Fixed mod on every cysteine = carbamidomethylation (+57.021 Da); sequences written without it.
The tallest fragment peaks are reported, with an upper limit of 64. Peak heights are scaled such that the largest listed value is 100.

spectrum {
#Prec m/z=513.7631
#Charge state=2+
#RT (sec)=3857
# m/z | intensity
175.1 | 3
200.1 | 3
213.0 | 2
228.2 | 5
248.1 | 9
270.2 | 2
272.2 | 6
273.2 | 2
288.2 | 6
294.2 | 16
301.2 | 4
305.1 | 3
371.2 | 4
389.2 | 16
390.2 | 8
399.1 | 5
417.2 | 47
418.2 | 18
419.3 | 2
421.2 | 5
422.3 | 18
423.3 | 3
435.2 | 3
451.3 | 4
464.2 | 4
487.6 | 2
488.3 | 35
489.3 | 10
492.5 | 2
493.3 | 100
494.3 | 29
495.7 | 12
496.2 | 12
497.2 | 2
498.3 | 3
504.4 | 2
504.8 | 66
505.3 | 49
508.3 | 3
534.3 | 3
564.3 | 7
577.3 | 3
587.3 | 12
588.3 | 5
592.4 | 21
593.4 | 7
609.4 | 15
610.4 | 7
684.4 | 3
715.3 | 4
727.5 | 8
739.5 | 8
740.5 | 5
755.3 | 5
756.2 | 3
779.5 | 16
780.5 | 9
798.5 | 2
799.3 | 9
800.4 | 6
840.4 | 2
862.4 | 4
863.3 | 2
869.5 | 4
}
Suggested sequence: EGTFVAQFK, probability 99%
PTMs: none
Calculated monoisotopic mass: 1025.5182 Da
Error: -6.4 ppm
Share of listed intensity explained: 55%
Backbone bonds with an ion: 6 of 8
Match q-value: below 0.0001
Taxon: Prymnesium parvum
Observed mass: 1025.512 Da
Order not fixed by the main ion series: E1-G2, F8-K9
Interpreted peaks: 294.2: y_2, 422.3: y_3, 493.3: y_4, 592.4: y_5, 739.5: y_6, 840.4: y_7, 288.2: b_3, 435.2: b_4, 534.3: b_5, 270.2: b_3-H2O, 417.2: b_4-H2O, 587.3: b_6-H2O, 715.3: b_7-H2O, 862.4: b_8-H2O, 577.3: a_6, 504.8: precursor-H2O²⁺, 418.2: b_4-H2O 13C, 423.3: y_3 13C, 494.3: y_4 13C, 588.3: b_6-H2O 13C, 593.4: y_5 13C, 740.5: y_6 13C, 863.3: b_8-H2O 13C

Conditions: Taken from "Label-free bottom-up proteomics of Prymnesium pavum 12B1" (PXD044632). The sample was sourced from Prymnesium parvum. Conditions of this sample: strain: 12B1; material: lyophilized cell pellet; extract: tryptic peptides (urea/SDS lysate). The peptides result from digestion with trypsin. Fragmentation: CID; instrument: Orbitrap Fusion. Low-resolution MS/MS; allow 0.5 m/z on fragment masses.